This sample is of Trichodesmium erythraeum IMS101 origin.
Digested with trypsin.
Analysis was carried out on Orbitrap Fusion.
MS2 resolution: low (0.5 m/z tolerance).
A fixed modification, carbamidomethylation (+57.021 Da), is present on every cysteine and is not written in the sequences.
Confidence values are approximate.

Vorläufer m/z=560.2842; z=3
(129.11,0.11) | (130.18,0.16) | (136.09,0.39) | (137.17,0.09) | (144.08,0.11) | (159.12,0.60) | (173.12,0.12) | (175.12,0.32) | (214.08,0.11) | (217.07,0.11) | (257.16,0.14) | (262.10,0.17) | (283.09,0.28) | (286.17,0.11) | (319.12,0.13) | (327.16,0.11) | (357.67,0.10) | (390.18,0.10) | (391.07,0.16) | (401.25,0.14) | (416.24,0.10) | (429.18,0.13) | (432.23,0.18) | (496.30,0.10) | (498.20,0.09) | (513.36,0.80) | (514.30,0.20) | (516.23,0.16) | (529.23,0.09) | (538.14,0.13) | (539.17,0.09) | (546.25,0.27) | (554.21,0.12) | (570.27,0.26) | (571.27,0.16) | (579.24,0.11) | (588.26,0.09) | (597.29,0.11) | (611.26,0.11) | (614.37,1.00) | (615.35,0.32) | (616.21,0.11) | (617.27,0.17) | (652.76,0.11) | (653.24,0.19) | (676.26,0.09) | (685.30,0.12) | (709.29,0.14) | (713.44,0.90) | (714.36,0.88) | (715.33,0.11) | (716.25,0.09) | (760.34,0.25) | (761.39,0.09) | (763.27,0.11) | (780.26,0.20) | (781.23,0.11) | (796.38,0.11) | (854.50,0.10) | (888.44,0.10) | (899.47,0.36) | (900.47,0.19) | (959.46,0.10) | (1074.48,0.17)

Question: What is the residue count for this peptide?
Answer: Length: 13 residues.

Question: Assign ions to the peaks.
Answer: 614.37 [y5+], 713.44 [y6+], 513.36 [y4+], 159.12 [W immonium], 899.47 [y7+], 175.12 [y1+], 615.35 [y5+ iso1], 780.26 [b6+], 900.47 [y7+ iso1], 262.10 [b2+], 391.07 [b3+], 709.29 [y11++], 257.16 [y4++], 538.14 [b4+], 286.17 [y2-NH3+], 781.23 [b6+ iso1], 357.67 [y6++], 416.24 [y3+], 496.30 [y4-NH3+]

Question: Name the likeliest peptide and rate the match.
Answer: M(+15.99)NEFNQWVTPLKR
Assignment confidence: 99%

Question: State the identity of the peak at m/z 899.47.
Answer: At m/z 899.47: y7+, corresponding to the last 7 residues (WVTPLKR), charge 1+.

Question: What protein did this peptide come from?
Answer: Putative iron-sulfur cluster-binding protein (Tery_0844, Q117S0), residues 1 to 13.